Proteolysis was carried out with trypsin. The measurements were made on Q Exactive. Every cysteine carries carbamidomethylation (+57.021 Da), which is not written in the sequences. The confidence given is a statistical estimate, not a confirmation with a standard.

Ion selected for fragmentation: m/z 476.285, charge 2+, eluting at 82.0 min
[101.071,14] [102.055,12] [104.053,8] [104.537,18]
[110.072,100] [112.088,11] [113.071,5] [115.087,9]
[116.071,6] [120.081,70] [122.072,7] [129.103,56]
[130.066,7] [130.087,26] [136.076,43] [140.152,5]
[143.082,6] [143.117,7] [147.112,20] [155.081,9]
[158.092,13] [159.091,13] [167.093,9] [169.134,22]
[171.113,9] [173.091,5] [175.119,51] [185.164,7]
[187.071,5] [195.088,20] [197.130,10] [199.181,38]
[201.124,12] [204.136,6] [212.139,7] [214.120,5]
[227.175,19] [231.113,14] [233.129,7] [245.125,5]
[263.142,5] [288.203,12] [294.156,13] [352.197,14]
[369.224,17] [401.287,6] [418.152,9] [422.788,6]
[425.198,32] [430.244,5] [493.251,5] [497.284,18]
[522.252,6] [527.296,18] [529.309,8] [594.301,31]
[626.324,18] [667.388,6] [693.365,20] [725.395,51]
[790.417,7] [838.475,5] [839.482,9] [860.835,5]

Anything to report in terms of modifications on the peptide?
No, nothing to report.

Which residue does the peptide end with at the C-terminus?
Arginine, written R.

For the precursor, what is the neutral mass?
With 1.00728 as the proton mass, (m/z − 1.00728) × 2 = 950.555 Da.

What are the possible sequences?
ILVEQPPR - high

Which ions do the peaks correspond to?
Q immonium 101.07 | E immonium 102.06 | R-NH3 immonium 112.09 | y1-NH3 158.09 | y1 175.12 | a2 199.18 | b2 227.18 | y3-NH3 352.20 | y3 369.22 | y4 497.28 | y5 626.32 | y6 725.40 | y7 838.48

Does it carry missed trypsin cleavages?
Zero.

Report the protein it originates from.
Threonylcarbamoyl-AMP synthase (L490_1188, A0ABR4R838), residues 310 to 317.

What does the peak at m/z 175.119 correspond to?
Identity of m/z 175.119: y1 - the last residue (R), charge 1+.